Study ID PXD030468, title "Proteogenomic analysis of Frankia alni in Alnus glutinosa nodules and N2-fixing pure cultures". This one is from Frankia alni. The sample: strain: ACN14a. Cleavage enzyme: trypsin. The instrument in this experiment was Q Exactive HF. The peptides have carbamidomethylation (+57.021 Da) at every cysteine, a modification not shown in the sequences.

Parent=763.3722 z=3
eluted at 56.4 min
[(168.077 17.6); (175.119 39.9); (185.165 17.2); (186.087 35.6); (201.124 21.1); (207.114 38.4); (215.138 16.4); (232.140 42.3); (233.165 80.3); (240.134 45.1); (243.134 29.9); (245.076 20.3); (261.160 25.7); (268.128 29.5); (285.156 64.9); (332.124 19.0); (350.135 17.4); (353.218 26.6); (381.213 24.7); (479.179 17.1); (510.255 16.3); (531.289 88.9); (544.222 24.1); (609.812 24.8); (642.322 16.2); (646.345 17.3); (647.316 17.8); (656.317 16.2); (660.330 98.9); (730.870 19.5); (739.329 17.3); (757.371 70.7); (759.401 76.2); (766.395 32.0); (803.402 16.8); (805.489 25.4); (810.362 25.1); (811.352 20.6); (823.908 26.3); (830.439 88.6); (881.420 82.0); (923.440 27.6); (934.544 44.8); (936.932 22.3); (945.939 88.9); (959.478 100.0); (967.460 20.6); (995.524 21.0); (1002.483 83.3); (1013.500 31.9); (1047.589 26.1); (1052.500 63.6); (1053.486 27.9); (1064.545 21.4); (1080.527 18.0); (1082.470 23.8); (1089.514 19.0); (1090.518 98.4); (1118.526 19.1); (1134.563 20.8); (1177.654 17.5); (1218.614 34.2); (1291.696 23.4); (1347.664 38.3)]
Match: QGVLEDDALEKMEAVEGLEGR, 99%
Modified residues: none; Formula: C95H158N26O37S; Calculated monoisotopic mass: 2287.1002 Da; Mass error: -2.4 ppm; Intensity explained: 66%; Backbone bonds with an ion: 18 of 20; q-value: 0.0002; Species: Frankia alni; Residues the ladder does not order: G17-E19
Annotation:
[(168.077 17.6) <b2-H2O>; (175.119 39.9) <y1>; (185.165 17.2) <n/a>; (186.087 35.6) <b2>; (201.124 21.1) <n/a>; (207.114 38.4) <n/a>; (215.138 16.4) <int(LE-CO)>; (232.140 42.3) <y2>; (233.165 80.3) <n/a>; (240.134 45.1) <n/a>; (243.134 29.9) <int(LE)>; (245.076 20.3) <int(ED)>; (261.160 25.7) <n/a>; (268.128 29.5) <b3-NH3>; (285.156 64.9) <b3>; (332.124 19.0) <n/a>; (350.135 17.4) <n/a>; (353.218 26.6) <n/a>; (381.213 24.7) <b4-NH3>; (479.179 17.1) <n/a>; (510.255 16.3) <b5-NH3>; (531.289 88.9) <y5>; (544.222 24.1) <n/a>; (609.812 24.8) <y11++>; (642.322 16.2) <n/a>; (646.345 17.3) <n/a>; (647.316 17.8) <n/a>; (656.317 16.2) <b12-H2O++>; (660.330 98.9) <y6>; (730.870 19.5) <y13++>; (739.329 17.3) <b7-H2O>; (757.371 70.7) <prec-H2O+++>; (759.401 76.2) <y7>; (766.395 32.0) <y14++>; (803.402 16.8) <n/a>; (805.489 25.4) <n/a>; (810.362 25.1) <b8-H2O>; (811.352 20.6) <b8-NH3>; (823.908 26.3) <y15++>; (830.439 88.6) <y8>; (881.420 82.0) <y16++>; (923.440 27.6) <b9-H2O>; (934.544 44.8) <n/a>; (936.932 22.3) <y17-H2O++>; (945.939 88.9) <y17++>; (959.478 100.0) <y9>; (967.460 20.6) <n/a>; (995.524 21.0) <n/a>; (1002.483 83.3) <y18++>; (1013.500 31.9) <n/a>; (1047.589 26.1) <n/a>; (1052.500 63.6) <n/a>; (1053.486 27.9) <n/a>; (1064.545 21.4) <n/a>; (1080.527 18.0) <y20++>; (1082.470 23.8) <n/a>; (1089.514 19.0) <n/a>; (1090.518 98.4) <y10>; (1118.526 19.1) <n/a>; (1134.563 20.8) <n/a>; (1177.654 17.5) <n/a>; (1218.614 34.2) <y11>; (1291.696 23.4) <n/a>; (1347.664 38.3) <y12>]